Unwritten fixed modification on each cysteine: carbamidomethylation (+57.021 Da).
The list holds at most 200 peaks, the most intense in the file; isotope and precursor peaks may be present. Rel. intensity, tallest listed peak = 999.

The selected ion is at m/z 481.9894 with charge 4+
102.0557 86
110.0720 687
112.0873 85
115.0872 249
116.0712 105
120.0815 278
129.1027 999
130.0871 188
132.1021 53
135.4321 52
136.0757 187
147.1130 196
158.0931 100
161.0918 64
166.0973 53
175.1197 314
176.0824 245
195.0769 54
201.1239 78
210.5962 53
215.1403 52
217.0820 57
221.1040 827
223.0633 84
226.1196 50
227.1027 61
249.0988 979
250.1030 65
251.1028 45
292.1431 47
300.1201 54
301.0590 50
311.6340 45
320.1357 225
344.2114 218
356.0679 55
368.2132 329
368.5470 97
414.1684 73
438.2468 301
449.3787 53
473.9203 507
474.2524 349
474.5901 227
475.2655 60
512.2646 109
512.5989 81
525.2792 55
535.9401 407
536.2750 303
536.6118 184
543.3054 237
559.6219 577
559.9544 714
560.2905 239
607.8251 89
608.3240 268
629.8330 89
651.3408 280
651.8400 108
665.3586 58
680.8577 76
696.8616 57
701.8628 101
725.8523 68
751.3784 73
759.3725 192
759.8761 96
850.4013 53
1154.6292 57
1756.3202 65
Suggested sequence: [-17.0265]-QHAADTSEARPFRGSVGR (90%)
PTMs: cyclisation to pyroglutamate on the N-terminus | Formula: C80H125N29O27 | Calculated monoisotopic mass: 1923.9300 Da | Precursor mass error: -0.8 ppm | Explained intensity: 69% | Bonds covered: 8 of 17 | Protein match: SPATS2-like protein (SPATS2L, Q9NUQ6) | Protein positions: 512-529 | Protein's organism: Homo sapiens
Explained peaks: 102.0557 -> imm E; 110.0720 -> imm H; 112.0873 -> imm R-NH3; 120.0815 -> imm F; 158.0931 -> y1-NH3+; 175.1197 -> y1+; 217.0820 -> internal DT; 221.1040 -> a2+; 249.0988 -> b2+; 250.1030 -> b2+ iso1; 292.1431 -> a3+; 320.1357 -> b3+; 368.2132 -> y10+++; 368.5470 -> y10+++ iso1; 438.2468 -> y8++; 473.9203 -> y13+++; 474.2524 -> y13+++ iso1; 474.5901 -> y13+++ iso2; 475.2655 -> y5+; 512.2646 -> y14+++; 512.5989 -> y14+++ iso1; 535.9401 -> y15+++; 536.2750 -> y15+++ iso1; 536.6118 -> y15+++ iso2; 543.3054 -> y10-NH3++; 559.6219 -> y16+++; 559.9544 -> y16+++ iso1; 560.2905 -> y16+++ iso2; 607.8251 -> y11-NH3++; 651.3408 -> y12-NH3++; 651.8400 -> y12-NH3++ iso1; 701.8628 -> y13-NH3++; 725.8523 -> b13++; 759.3725 -> y14-NH3++; 759.8761 -> y14-NH3++ iso1

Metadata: Sample: Homo sapiens. Experimental condition: material: primary fibroblasts; treatment: untreated control; extract: nuclear protein fraction; method: LC-MS/MS Q Exactive, data-dependent, label-free. Digestion enzyme: trypsin. The method of fragmentation was HCD.